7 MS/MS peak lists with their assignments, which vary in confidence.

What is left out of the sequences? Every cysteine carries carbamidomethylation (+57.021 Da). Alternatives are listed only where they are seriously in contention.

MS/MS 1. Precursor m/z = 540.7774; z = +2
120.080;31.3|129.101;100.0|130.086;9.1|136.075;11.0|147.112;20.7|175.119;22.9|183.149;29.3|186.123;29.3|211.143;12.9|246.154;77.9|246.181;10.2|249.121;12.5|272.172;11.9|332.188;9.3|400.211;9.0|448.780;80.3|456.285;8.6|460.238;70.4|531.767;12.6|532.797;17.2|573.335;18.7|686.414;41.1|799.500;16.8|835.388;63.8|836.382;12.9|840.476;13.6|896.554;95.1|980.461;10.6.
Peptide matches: unidentified

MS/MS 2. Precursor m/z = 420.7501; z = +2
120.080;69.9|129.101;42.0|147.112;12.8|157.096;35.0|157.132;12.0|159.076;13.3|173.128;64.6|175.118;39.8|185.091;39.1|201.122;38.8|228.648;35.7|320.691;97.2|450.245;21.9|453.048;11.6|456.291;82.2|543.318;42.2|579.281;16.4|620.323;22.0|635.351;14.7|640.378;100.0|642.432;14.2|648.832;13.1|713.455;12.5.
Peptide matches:
1. LSPSPLAR | 75%
Peaks accounted for:
int. SP-CO: 157.096
a2: 173.128
y1: 175.118
int. SP: 185.091
b2: 201.122
y4^2+: 228.648
y6^2+: 320.691
y4: 456.291
y5: 543.318
y6: 640.378

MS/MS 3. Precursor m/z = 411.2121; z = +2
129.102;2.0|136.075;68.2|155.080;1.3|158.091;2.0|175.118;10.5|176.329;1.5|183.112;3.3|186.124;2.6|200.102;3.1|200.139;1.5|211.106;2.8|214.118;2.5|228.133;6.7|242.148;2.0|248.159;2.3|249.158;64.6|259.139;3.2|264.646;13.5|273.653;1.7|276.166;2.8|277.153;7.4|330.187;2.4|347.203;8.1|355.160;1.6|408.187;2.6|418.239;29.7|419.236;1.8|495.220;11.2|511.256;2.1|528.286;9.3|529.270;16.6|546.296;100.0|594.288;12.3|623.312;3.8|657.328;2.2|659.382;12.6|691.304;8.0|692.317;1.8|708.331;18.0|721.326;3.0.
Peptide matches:
1. INVSCTK | 90%
Peaks accounted for:
y1-H2O: 129.102
a2: 200.139
b2-NH3: 211.106
b2: 228.133
y2: 248.159
y3: 408.187
y4: 495.220
y5: 594.288
y6-NH3: 691.304
y6: 708.331

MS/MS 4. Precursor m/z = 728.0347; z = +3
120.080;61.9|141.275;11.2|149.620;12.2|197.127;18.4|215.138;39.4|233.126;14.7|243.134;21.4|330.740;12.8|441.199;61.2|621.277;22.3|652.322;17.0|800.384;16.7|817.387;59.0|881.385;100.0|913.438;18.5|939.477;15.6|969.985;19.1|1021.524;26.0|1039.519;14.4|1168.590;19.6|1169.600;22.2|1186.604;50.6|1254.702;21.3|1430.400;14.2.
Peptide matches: unassigned

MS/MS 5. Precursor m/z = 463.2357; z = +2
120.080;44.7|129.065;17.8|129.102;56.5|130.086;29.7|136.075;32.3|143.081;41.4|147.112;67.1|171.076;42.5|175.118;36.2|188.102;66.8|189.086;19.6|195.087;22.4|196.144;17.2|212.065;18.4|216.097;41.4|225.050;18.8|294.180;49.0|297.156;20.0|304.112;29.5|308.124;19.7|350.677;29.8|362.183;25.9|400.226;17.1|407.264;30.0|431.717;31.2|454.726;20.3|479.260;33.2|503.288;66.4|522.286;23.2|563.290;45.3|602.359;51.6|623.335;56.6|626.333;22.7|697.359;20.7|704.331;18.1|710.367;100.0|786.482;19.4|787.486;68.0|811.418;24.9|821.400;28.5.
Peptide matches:
1. NTSTDLFK | 95%
Peaks accounted for:
immonium F: 120.080
y1-H2O: 129.102
y1-NH3: 130.086
y1: 147.112
a2: 188.102
b2: 216.097
y2: 294.180
int. STD: 304.112
y3: 407.264
precursor-NH3^2+: 454.726
y4: 522.286
y5: 623.335
y6: 710.367
y7: 811.418

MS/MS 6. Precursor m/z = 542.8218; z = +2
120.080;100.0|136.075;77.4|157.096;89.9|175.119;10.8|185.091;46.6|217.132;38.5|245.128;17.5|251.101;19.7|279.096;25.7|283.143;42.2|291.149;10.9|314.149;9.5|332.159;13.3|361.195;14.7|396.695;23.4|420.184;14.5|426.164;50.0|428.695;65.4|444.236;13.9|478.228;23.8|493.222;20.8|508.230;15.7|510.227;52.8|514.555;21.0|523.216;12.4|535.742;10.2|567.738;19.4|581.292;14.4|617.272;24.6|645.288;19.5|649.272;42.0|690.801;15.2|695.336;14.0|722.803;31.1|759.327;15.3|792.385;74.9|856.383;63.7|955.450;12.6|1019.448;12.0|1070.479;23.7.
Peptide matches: no peptide assigned

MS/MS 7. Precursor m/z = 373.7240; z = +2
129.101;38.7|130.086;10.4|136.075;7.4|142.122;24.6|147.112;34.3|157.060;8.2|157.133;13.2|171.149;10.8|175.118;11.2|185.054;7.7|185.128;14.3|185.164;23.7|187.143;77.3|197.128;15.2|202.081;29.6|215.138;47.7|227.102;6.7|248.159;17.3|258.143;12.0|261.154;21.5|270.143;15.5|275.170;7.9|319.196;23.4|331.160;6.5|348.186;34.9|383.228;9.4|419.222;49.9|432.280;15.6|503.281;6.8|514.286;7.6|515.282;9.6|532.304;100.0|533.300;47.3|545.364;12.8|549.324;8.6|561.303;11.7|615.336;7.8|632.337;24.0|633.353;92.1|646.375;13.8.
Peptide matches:
1. ITLASNK | 95%
Peaks accounted for:
y1-H2O: 129.101
y1-NH3: 130.086
y1: 147.112
int. LA-CO: 157.133
int. LA: 185.128
a2: 187.143
b2-H2O: 197.128
int. SN: 202.081
b2: 215.138
y5-NH3^2+: 258.143
y2: 261.154
y3-NH3: 331.160
y3: 348.186
y4: 419.222
y5-NH3: 515.282
y5: 532.304
y6-H2O: 615.336
y6: 633.353

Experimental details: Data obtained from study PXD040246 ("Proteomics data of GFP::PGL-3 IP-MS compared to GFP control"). Taxonomy: Caenorhabditis elegans. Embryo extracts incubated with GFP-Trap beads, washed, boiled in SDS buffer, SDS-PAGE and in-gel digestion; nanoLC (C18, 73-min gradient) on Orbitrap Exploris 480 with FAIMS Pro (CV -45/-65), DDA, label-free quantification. Conditions of this sample: material: embryos; treatment: heat stress (26 °C); extract: GFP-Trap immunoprecipitation. Protease used: trypsin. Peptides were fragmented with HCD and the spectra were recorded on Orbitrap Exploris 480.